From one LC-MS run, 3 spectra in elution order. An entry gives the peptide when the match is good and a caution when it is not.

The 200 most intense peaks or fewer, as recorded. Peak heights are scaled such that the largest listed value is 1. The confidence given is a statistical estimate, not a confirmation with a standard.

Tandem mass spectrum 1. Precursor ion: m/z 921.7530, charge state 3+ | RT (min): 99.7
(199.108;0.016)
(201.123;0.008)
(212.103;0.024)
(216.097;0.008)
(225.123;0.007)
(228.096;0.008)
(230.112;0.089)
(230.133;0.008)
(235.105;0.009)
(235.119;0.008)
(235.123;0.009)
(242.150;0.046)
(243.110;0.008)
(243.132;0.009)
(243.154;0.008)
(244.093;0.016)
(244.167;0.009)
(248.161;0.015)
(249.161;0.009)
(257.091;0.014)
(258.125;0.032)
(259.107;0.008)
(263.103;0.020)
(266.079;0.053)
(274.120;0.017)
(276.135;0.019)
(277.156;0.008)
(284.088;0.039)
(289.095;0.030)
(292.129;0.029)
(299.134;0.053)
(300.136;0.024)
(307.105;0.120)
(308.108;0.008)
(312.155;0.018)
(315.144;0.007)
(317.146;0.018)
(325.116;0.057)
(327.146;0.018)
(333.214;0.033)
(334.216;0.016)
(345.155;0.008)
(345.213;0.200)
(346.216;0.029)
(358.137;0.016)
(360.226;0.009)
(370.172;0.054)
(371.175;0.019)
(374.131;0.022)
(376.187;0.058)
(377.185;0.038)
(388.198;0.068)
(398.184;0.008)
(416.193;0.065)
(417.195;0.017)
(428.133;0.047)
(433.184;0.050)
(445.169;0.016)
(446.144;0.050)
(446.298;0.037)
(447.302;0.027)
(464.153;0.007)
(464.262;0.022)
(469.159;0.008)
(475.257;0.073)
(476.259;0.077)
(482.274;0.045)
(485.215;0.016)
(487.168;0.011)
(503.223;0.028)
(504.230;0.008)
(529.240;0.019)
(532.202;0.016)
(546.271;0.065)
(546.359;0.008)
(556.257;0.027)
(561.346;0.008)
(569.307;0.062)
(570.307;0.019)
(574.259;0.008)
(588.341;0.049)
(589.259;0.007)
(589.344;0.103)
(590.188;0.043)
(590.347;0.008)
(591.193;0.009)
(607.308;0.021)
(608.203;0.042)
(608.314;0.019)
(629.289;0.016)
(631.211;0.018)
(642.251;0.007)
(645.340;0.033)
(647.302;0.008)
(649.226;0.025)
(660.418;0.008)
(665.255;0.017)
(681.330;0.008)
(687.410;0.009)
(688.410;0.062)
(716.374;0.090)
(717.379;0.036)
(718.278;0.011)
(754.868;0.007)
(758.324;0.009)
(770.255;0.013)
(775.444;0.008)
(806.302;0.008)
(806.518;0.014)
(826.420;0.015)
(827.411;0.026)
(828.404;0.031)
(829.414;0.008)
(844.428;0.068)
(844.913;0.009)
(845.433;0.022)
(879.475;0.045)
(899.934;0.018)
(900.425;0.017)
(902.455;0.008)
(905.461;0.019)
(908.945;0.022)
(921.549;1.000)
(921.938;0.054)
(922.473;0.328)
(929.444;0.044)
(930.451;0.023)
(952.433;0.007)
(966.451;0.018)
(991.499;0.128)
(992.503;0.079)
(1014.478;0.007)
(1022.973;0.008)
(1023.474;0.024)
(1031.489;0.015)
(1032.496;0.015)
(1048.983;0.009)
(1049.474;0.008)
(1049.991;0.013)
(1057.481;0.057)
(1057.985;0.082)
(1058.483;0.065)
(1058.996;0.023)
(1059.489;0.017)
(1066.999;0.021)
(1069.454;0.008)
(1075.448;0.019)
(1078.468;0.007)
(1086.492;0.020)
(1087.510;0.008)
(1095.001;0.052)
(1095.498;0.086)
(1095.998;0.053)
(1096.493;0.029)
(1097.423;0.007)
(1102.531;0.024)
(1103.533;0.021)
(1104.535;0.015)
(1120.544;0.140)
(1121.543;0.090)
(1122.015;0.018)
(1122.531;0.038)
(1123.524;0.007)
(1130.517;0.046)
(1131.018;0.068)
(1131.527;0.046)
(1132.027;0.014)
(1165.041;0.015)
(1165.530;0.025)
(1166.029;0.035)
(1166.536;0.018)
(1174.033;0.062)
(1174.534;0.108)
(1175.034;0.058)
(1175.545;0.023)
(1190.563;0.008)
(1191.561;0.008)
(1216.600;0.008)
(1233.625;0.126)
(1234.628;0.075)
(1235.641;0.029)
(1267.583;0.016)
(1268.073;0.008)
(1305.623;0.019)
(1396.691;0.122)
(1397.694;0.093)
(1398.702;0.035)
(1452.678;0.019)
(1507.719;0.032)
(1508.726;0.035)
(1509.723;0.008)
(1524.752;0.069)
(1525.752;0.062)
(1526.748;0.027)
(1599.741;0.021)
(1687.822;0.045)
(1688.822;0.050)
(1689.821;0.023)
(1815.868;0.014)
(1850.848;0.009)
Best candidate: TGAWSAGSNDQYQYLEFQFSHPTK isolated at M+1 (moderate, 75%); alternatively TGAWSAGSNDQ(+0.98)YQYLEFQFSHPTK (very low, 10%)
A deamidated peptide is hard to tell from a heavier isotope of the unmodified one.
Marked peaks, taking the likeliest candidate: 199.108 internal PT; 212.103 b3-H2O; 216.097 internal SAG; 225.123 internal LE-H2O; 230.112 b3; 235.119 internal HP; 243.132 internal LE; 244.093 internal DQ; 248.161 y2; 249.161 internal YL-CO; 258.125 internal AW; 274.120 internal WS; 276.135 internal FQ; 277.156 internal YL; 292.129 internal QY; 315.144 internal GAW; 327.146 internal AWS-H2O; 345.155 internal AWS; 345.213 y3; 346.216 y3 isotope; 358.137 internal NDQ; 374.131 internal GSND; 388.198 a4; 398.184 b4-H2O; 416.193 b4; 417.195 b4 isotope; 445.169 internal SNDQ; 464.262 y4-H2O; 482.274 y4; 485.215 b5-H2O; 503.223 b5; 504.230 b5 isotope; 546.271 a6; 556.257 b6-H2O; 569.307 y5; 570.307 y5 isotope; 574.259 b6; 716.374 y6; 717.379 y6 isotope; 826.420 y7-H2O; 827.411 y7-NH3; 844.428 y7; 845.433 y7 isotope; 899.934 y14-NH3²⁺; 991.499 y8; 992.503 y8 isotope; 1022.973 y16²⁺; 1023.474 y16²⁺ isotope; 1057.481 y17-H2O²⁺; 1057.985 y17-NH3²⁺; 1058.483 y17-NH3²⁺ isotope; 1075.448 b11; 1086.492 y18-NH3²⁺; 1095.001 y18²⁺; 1095.498 y18²⁺ isotope; 1095.998 y18²⁺ 2nd isotope; 1096.493 y18²⁺ 3rd isotope; 1102.531 y9-H2O; 1103.533 y9-H2O isotope; 1104.535 y9-H2O 2nd isotope; 1120.544 y9; 1121.543 y9 isotope; 1122.015 y19-NH3²⁺; 1130.517 y19²⁺; 1131.018 y19²⁺ isotope; 1131.527 y19²⁺ 2nd isotope; 1132.027 y19²⁺ 3rd isotope; 1165.041 y20-H2O²⁺; 1165.530 y20-NH3²⁺; 1166.029 y20-NH3²⁺ isotope; 1166.536 y20-NH3²⁺ 2nd isotope; 1174.033 y20²⁺; 1174.534 y20²⁺ isotope; 1175.034 y20²⁺ 2nd isotope; 1175.545 y20²⁺ 3rd isotope; 1216.600 y10-NH3; 1233.625 y10; 1234.628 y10 isotope; 1235.641 y10 2nd isotope; 1396.691 y11; 1397.694 y11 isotope; 1398.702 y11 2nd isotope; 1507.719 y12-NH3; 1508.726 y12-NH3 isotope; 1509.723 y12-NH3 2nd isotope; 1524.752 y12; 1525.752 y12 isotope; 1526.748 y12 2nd isotope; 1687.822 y13; 1688.822 y13 isotope; 1689.821 y13 2nd isotope; 1815.868 y14

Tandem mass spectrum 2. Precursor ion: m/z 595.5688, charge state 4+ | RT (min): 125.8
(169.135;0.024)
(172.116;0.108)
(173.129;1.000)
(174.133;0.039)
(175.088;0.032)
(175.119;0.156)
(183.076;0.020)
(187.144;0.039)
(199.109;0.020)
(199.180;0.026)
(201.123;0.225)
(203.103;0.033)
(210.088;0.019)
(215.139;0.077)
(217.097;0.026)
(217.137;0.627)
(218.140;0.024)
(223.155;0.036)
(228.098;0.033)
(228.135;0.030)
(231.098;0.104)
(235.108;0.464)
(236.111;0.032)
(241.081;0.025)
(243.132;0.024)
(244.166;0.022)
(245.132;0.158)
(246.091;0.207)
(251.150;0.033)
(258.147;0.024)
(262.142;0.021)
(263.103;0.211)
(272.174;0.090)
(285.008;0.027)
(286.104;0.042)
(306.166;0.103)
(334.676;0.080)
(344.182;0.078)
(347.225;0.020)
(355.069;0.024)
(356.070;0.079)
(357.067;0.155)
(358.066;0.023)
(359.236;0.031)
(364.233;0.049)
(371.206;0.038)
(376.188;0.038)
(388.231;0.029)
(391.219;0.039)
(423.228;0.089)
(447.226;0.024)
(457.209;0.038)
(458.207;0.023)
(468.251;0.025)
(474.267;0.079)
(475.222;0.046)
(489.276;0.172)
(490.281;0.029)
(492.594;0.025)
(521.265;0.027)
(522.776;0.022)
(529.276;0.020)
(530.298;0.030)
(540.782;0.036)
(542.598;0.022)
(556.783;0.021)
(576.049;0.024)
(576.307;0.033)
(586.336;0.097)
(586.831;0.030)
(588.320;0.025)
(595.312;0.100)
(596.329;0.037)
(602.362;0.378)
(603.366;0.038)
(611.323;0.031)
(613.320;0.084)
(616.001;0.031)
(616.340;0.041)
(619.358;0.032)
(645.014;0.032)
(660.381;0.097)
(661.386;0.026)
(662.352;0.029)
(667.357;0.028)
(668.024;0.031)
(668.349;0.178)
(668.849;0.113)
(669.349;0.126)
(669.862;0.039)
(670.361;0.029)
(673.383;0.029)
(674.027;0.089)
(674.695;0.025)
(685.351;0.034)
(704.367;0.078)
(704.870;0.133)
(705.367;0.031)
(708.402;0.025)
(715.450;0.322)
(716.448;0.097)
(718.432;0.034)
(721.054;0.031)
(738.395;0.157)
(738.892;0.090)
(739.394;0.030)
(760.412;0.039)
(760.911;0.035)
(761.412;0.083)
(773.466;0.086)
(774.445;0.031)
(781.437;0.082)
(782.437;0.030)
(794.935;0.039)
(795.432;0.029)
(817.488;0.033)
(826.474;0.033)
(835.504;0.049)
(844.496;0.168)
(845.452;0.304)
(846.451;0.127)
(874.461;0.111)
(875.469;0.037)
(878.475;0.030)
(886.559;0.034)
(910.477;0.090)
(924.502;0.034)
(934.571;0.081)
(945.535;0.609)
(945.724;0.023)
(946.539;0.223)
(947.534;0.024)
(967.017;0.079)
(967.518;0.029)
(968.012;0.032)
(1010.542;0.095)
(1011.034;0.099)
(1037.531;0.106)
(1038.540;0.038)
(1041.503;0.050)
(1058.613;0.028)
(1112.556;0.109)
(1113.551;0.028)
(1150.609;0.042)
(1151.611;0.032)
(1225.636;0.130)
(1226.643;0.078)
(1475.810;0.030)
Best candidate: SLGTSSGSLIHIIAMELGHDIAR isolated at M+1 (very high, 99%)
Marked peaks: 173.129 a2; 174.133 a2 isotope; 175.119 y1; 201.123 b2; 258.147 b3; 306.166 y5²⁺; 334.676 y6²⁺; 359.236 y3; 364.233 internal LIH; 391.219 y7²⁺; 447.226 y8-NH3²⁺; 474.267 y4; 492.594 y13³⁺; 521.265 y9²⁺; 530.298 y14³⁺; 556.783 y10²⁺; 611.323 y5; 613.320 y11²⁺; 616.001 y17³⁺; 616.340 y17³⁺ isotope; 645.014 y18³⁺; 660.381 b14-H2O²⁺; 668.349 y6; 669.349 y6 isotope; 669.862 y12²⁺; 670.361 y12²⁺ isotope; 674.027 y19³⁺; 738.395 y13²⁺; 738.892 y13²⁺ isotope; 739.394 y13²⁺ 2nd isotope; 781.437 y7; 782.437 y7 isotope; 794.935 y14²⁺; 795.432 y14²⁺ isotope; 910.477 y8; 967.017 y18²⁺; 967.518 y18²⁺ isotope; 968.012 y18²⁺ 2nd isotope; 1010.542 y19²⁺; 1041.503 y9; 1112.556 y10; 1113.551 y10 isotope; 1225.636 y11; 1226.643 y11 isotope

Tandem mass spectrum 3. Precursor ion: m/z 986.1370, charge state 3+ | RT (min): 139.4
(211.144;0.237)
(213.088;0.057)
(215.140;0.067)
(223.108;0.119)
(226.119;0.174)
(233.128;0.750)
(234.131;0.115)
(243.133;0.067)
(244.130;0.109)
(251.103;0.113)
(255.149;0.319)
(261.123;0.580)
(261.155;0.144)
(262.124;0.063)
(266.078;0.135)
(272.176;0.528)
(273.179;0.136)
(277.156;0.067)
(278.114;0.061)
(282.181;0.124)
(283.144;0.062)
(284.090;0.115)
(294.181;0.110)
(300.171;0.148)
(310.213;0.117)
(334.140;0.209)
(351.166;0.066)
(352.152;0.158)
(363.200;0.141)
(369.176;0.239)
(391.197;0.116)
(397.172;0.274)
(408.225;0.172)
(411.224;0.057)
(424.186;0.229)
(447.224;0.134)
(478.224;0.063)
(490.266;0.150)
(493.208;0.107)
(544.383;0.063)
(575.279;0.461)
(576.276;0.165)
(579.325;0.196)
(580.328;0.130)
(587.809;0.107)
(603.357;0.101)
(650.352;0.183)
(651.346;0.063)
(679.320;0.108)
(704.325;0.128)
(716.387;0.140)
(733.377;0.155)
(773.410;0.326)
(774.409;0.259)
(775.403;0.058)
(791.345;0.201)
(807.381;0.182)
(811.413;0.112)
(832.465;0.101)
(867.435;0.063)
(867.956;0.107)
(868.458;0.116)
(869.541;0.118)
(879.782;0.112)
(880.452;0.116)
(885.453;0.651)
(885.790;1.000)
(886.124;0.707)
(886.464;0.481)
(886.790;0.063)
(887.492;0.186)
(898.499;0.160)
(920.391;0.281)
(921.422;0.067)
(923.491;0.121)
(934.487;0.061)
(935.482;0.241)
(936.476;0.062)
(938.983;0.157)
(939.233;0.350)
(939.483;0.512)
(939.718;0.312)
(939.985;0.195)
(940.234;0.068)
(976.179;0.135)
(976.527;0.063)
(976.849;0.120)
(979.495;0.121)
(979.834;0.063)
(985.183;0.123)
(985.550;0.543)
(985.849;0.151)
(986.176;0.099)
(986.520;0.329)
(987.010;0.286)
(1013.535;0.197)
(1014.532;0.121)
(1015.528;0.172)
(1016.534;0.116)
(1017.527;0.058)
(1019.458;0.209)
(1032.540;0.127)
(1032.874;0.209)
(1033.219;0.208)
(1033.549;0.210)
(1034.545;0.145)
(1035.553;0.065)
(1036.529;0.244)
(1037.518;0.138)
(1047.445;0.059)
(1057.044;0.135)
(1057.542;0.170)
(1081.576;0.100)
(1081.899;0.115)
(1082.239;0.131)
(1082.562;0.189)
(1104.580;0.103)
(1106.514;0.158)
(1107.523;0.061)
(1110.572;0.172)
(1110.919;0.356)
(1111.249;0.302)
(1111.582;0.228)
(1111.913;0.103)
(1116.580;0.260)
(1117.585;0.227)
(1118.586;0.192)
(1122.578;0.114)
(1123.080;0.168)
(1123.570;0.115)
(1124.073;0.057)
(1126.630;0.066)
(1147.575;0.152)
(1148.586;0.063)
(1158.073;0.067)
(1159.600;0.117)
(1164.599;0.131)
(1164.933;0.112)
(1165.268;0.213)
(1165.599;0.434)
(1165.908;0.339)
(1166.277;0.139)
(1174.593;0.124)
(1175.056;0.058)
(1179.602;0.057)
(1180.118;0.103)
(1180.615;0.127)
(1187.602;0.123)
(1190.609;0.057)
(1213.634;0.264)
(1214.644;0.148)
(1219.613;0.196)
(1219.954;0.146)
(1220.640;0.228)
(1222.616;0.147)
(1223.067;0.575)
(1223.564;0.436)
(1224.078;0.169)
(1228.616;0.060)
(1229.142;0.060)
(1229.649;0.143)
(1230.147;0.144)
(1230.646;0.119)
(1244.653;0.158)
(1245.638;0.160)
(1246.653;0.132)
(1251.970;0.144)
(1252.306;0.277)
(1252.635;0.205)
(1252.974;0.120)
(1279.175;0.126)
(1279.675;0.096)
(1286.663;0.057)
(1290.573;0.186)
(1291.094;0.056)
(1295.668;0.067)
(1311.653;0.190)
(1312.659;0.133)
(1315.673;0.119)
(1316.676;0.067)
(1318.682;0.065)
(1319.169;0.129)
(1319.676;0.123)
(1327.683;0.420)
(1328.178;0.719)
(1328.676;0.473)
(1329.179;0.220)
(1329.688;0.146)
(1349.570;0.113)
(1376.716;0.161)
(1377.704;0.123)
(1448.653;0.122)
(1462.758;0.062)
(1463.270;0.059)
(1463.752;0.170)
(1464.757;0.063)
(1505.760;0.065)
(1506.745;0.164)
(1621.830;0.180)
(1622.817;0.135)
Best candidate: IYNVLLFPDGGWMVDQSVESEPDTSR isolated at M+2 (high, 90%)
Marked peaks: 277.156 b2; 363.200 y3; 391.197 b3; 478.224 y4; 490.266 b4; 575.279 y5; 603.357 b5; 704.325 y6; 791.345 y7; 920.391 y8; 1019.458 y9; 1106.514 y10; 1107.523 y10 isotope; 1349.570 y12; 1448.653 y13; 1506.745 b13

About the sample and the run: The sample was sourced from Nematostella vectensis. The study compares proteomes, especially toxin abundances, across life stages of the sea anemone Nematostella vectensis. Unfertilized eggs (4 replicates) were re-run separately from other stages to avoid carry-over of abundant adult toxins, and one adult female sample was re-run for comparability with the earlier dataset. The proteins underwent trypsin digestion. Spectra were recorded on Q Exactive using HCD fragmentation.